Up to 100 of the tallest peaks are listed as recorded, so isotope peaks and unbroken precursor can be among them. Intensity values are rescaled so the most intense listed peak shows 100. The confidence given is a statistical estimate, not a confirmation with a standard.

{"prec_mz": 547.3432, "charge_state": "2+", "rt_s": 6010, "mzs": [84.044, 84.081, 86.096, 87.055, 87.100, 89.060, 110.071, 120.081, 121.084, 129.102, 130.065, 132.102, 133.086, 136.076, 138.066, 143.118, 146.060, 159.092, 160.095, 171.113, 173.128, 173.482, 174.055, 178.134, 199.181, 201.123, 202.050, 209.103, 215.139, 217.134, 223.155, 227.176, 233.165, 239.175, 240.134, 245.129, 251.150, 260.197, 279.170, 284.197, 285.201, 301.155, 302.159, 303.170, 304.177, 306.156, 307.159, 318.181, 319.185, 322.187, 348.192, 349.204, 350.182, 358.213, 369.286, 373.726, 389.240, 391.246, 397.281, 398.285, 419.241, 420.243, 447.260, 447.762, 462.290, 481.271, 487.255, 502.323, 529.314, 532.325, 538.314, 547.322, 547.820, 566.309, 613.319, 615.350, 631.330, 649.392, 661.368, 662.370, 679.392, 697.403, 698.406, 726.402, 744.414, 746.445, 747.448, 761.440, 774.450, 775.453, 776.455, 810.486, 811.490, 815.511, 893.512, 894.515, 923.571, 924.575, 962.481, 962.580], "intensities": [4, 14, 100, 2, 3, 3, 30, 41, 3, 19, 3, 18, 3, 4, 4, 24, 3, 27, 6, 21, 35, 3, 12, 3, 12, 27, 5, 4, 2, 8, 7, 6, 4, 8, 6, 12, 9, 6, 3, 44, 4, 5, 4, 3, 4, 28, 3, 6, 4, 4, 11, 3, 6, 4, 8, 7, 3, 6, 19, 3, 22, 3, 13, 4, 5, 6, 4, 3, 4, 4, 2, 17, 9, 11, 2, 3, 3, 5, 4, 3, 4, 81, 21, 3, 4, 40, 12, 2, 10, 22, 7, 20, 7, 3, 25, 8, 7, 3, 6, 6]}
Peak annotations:
- y1 +I, 132.10
- y2 +F, 279.17
- y4 +HI, 529.31
- y6 +PA, 697.40
- y6^2, 349.20
- y7 +I, 810.49
- y8 +L, 923.57
- y8^2, 462.29
- b2 +GL, 171.11
- b3 +L, 284.20
- b4 +I, 397.28
- b8, 815.51
- b9 +F, 962.58
- a2, 143.12
- a4, 369.29
- LL-28 internal, 199.18
- AH internal, 209.10
- HI-28 internal, 223.16
- LL internal, 227.18
- HI internal, 251.15
- PAH internal, 306.16
- AHI internal, 322.19
- IPAH internal, 419.24
- PAHIF internal, 566.31
- imm(L/I), 86.10
- imm(H), 110.07
- imm(F), 120.08
- imm(L/I) iso1, 87.10
- imm(F) iso1, 121.08
- b3 iso1, 285.20
- PAH internal iso1, 307.16
- b4 iso1, 398.29
- IPAH internal iso1, 420.24
- y6 iso1, 698.41
- y7 iso1, 811.49
- y8 iso1, 924.58
Proposed sequence: GLLIPAHIFI
Posterior probability: 0.99
Modified residues: none
Elemental formula: C55H88N12O11
Precursor error: +2.1 ppm
Intensity explained: 53%
Organism: Homo sapiens
Precursor neutral mass: 1092.672 Da
Stretches of unproven order: G1-L2, P5-A6, H7-I8
Apparently also in the isolation window: SLFPFIEKL/2 at m/z 547.32, with b2 201.12, y2 260.20, b3 348.19, y3 389.24, y4 502.32, y5 649.39, y6 746.45, y7 893.51

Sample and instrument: The origin of the sample is Homo sapiens. The spectra come from peptides that were not subjected to protease digestion. Acquired on Orbitrap Fusion with HCD.